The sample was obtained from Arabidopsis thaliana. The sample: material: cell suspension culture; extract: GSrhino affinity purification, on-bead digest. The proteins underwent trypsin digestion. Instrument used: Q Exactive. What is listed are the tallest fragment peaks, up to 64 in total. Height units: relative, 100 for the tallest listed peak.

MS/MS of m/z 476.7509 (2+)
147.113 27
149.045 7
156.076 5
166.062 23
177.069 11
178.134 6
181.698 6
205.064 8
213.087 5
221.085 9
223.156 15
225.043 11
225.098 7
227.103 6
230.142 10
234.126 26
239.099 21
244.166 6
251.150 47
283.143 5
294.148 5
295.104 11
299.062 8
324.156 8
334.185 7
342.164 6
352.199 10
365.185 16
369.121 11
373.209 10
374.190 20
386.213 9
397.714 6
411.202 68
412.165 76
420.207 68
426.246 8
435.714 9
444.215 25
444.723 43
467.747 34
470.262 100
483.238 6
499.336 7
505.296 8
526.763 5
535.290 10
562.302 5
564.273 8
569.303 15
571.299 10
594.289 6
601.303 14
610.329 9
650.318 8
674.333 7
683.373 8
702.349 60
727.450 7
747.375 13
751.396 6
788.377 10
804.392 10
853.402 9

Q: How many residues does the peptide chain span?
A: Residues: 8.

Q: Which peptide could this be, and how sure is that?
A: IHTMPPEK
Confidence: 99%
Lower-ranked matches: -

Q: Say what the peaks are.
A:
  470.262 y4
  411.202 y7-H2O 2+
  420.207 y7 2+
  702.349 y6
  251.150 b2
  467.747 precursor-H2O 2+
  147.113 y1
  223.156 a2
  601.303 y5
  373.209 y3
  788.377 b7-H2O
  352.199 b3
  324.156 PPE internal
  334.185 b3-H2O
  227.103 PE internal
  483.238 b4

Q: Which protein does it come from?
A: Stearoyl-[acyl-carrier-protein] 9-desaturase 6, chloroplastic (S-ACP-DES6, Q84VY3), residues 52 to 59; the same sequence is also encoded elsewhere (other genes: 3).

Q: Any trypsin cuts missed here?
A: Missed sites: 0.